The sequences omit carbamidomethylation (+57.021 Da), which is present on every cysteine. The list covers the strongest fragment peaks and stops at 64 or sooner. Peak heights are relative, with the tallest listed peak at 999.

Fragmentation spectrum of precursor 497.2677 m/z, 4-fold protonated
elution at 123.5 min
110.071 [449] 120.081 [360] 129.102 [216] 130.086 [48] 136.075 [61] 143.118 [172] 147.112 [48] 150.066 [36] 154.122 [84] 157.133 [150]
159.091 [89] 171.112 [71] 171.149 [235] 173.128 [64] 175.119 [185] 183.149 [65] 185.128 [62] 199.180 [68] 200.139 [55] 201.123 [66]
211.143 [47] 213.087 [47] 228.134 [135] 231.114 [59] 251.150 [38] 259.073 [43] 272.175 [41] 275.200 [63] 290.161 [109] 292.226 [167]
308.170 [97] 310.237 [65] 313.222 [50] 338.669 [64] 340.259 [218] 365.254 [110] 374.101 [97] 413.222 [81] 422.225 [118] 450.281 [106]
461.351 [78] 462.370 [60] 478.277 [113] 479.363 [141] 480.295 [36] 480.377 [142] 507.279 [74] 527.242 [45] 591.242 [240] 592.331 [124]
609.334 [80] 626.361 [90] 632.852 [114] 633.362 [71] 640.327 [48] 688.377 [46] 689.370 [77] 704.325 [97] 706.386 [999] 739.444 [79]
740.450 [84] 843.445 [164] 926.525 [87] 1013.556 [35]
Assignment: AKEM[Oxidation]DLVGLGLHPLFSSR (confidence 99%)
Modified residues: oxidation on M4
Molecular formula: C88H144N24O26S
Error: +0.6 ppm
Intensity explained: 51%
Bond coverage: 9 of 17
Source protein: ATP-dependent RNA helicase DDX54 (DDX54, Q8TDD1)
Protein positions: 534-551
Taxon: Homo sapiens
Order not shown by the fragments: A1-K2, E3-D5, G8-L9, G10-L11, L14-S17
Peak assignments:
* 175.119 = y1
* 609.334 = y5
* 706.386 = y6
* 843.445 = y7
* 422.225 = y7 2+
* 1013.556 = y9
* 507.279 = y9 2+
* 592.331 = y11 2+
* 200.139 = b2
* 591.242 = b5
* 704.325 = b6
* 688.377 = y6-H2O
* 413.222 = y7-H2O 2+
* 527.242 = b5-CH4SO
* 640.327 = b6-CH4SO
* 143.118 = int. GL-CO
* 171.112 = int. GL
* 183.149 = int. PL-CO
* 211.143 = int. PL
* 228.134 = int. GLG
* 251.150 = int. LH
* 308.170 = int. GLH
* 110.071 = imm(H)
* 120.081 = imm(F)

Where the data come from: The sample was taken from Homo sapiens. The peptides come from proteins digested with trypsin. Note that fragmentation was by HCD.